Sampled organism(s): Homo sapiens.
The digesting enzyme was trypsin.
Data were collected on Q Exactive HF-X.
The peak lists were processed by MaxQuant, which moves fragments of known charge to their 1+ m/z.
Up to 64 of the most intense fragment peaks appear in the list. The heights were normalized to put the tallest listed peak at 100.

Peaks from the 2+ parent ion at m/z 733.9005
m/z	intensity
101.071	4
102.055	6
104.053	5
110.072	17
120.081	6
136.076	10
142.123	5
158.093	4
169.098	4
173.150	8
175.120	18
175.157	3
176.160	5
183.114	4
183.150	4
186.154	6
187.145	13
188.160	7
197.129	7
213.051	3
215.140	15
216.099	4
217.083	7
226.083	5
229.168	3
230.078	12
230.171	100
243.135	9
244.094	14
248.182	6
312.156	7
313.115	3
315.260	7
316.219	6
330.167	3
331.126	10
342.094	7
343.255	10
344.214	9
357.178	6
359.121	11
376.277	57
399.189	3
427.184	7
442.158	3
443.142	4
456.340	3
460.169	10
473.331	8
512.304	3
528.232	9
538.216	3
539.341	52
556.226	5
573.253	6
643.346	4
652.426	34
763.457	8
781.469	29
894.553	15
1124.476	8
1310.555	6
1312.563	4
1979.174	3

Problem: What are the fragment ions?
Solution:
376.28  y1 +K[TMT6plex]
539.34  y2 +Y
652.43  y3 +L
781.47  y4 +E
894.55  y5 +L
512.30  y6 2+ +E
215.14  b2 +IT
330.17  b3 +D
573.25  b5 +NE
763.46  y4-H2O
197.13  b2-H2O
312.16  b3-H2O
427.18  b4-NH3
556.23  b5-NH3
187.15  a2
216.10  NE-CO internal
217.08  TD internal
226.08  NE-H2O internal
230.08  DN internal
243.14  EL internal
244.09  NE internal
313.12  TDN-H2O internal
331.13  TDN internal
357.18  NEL internal
359.12  DNE internal
460.17  TDNE internal
102.06  imm. E
136.08  imm. Y
230.17  whole tag

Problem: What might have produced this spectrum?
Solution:
#1 ITDNELELYK[TMT6plex], confident, 99%

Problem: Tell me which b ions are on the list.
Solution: b2, b3 and b5.

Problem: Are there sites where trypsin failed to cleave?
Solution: The peptide contains none.

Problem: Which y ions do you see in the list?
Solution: y1, y2, y3, y4, y5 and y6.